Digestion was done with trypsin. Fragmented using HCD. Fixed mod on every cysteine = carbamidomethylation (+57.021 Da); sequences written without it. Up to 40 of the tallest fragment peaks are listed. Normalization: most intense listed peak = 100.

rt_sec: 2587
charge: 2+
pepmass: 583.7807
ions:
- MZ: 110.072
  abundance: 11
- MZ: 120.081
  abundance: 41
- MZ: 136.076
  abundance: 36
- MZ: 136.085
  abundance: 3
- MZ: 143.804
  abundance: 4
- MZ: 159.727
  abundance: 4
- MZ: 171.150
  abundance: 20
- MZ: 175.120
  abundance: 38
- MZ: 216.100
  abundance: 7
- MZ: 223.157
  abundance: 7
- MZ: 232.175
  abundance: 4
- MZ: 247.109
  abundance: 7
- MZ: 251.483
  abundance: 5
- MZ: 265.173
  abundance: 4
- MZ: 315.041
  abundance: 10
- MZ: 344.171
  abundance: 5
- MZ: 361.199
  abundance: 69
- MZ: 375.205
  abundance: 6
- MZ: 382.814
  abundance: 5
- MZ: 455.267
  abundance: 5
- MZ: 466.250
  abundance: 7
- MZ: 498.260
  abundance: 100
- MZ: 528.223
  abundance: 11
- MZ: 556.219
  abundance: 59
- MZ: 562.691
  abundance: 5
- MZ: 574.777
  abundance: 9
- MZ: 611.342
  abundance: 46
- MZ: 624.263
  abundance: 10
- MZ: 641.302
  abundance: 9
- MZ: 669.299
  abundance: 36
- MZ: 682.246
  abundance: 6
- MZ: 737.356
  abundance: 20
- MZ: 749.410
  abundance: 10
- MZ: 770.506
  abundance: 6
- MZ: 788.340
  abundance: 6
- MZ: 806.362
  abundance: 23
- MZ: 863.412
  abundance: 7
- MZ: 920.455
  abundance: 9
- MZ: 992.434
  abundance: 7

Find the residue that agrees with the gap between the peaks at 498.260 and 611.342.
The spacing of 113.082 matches leucine or isoleucine (L/I), whose residue mass is 113.084.

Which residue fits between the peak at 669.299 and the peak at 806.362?
The residue matching the gap of 137.063 is histidine (H), residue mass 137.059.

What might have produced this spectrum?
(ac)-GFGDHIHWR [99%]

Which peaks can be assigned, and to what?
| m/z | ion |
|---|---|
| 110.072 | imm H |
| 120.081 | imm F |
| 175.120 | y1 |
| 247.109 | b2 |
| 344.171 | y2-NH3 |
| 361.199 | y2 |
| 498.260 | y3 |
| 528.223 | a5 |
| 556.219 | b5 |
| 574.777 | precursor-H2O 2+ |
| 611.342 | y4 |
| 641.302 | a6 |
| 669.299 | b6 |
| 788.340 | b7-H2O |
| 806.362 | b7 |
| 920.455 | y7 |
| 992.434 | b8 |

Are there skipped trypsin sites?
The peptide contains none.

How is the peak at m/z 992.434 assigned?
The ion at m/z 992.434 is b8, corresponding to the first 8 residues (GFGDHIHW), charge 1+.